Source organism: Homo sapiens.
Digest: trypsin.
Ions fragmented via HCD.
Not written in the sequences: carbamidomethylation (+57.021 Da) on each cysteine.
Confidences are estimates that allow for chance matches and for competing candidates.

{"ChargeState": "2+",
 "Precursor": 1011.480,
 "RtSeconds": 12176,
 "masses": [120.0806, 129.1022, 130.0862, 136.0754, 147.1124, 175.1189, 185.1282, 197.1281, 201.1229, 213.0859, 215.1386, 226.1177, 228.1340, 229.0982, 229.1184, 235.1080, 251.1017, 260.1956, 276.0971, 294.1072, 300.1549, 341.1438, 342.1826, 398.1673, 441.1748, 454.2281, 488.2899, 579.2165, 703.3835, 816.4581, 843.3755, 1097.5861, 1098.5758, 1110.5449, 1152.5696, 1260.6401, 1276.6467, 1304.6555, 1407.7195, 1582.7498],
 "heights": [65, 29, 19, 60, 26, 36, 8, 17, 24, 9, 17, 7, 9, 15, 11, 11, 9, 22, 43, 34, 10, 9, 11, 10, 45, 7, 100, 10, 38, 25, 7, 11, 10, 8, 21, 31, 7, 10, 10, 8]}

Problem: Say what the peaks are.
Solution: 488.2899 (y4), 120.0806 (imm F), 136.0754 (imm Y), 441.1748 (b3), 276.0971 (b2-H2O), 703.3835 (y6), 294.1072 (b2), 1260.6401 (y11), 129.1022 (y1-H2O), 147.1124 (y1), 816.4581 (y7), 201.1229 (int. IS), 260.1956 (y2), 130.0862 (y1-NH3), 229.0982 (int. PM), 342.1826 (int. PML), 235.1080 (int. FS), 229.1184 (int. DI), 1407.7195 (y12), 398.1673 (int. YFS), 226.1177 (int. QP)

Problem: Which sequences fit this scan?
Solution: [+43.0058]-SYFSSFTDDIISQPMLK
How sure: firm